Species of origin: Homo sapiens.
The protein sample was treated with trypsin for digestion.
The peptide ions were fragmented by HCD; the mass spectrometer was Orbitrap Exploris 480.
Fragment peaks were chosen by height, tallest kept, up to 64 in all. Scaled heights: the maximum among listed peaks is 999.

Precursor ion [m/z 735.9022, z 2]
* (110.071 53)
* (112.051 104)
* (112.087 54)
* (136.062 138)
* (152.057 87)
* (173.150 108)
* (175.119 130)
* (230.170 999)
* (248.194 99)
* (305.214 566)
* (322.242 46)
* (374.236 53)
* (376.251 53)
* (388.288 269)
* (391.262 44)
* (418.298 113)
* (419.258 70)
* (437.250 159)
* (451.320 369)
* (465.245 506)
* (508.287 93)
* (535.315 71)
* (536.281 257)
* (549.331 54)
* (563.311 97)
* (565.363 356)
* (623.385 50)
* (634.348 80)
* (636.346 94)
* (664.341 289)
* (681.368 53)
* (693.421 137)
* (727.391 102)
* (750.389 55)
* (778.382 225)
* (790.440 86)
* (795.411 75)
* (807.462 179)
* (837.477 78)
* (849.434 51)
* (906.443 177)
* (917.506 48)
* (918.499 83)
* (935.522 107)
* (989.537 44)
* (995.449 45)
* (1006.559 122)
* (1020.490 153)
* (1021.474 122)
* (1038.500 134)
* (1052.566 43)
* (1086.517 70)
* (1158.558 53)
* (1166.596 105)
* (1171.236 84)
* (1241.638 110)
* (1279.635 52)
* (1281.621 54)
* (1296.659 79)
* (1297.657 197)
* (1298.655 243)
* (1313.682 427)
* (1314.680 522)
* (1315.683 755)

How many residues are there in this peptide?
It has 7 residues.

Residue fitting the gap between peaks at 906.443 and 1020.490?
Here the gap is 114.047, a match for asparagine (N) with its residue mass of 114.043.

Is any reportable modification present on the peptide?
Yes. Modification entry: a TMTpro tag on the N-terminus, carbamidomethylation on C1 and a TMTpro tag on K7.

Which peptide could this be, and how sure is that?
(+304.21)-C(+57.02)AQNQNK(+304.21)
Confidence: 99%
Alternative assignments: -

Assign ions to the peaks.
y1 (451.32), y2 (565.36), y3 (693.42), y4 (807.46), y5 (935.52), y6 (1006.56), b1 (465.25), b2 (536.28), b3 (664.34), b4 (778.38), b5 (906.44), b6 (1020.49), y4-NH3 (790.44), y5-NH3 (918.50), y6-NH3 (989.54), a1 (437.25), a2 (508.29), a3 (636.35), a4 (750.39), parent-NH3++ (727.39), tag ion (305.21)

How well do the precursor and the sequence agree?
Theory gives m/z 735.9026; the error is then -0.5 ppm.

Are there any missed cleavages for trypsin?
It has none.

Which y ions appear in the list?
y1, y2, y3, y4, y5 and y6.

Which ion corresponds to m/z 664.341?
m/z: 664.341 | Ion: b3 | Description: the first 3 residues (CAQ), charge 1+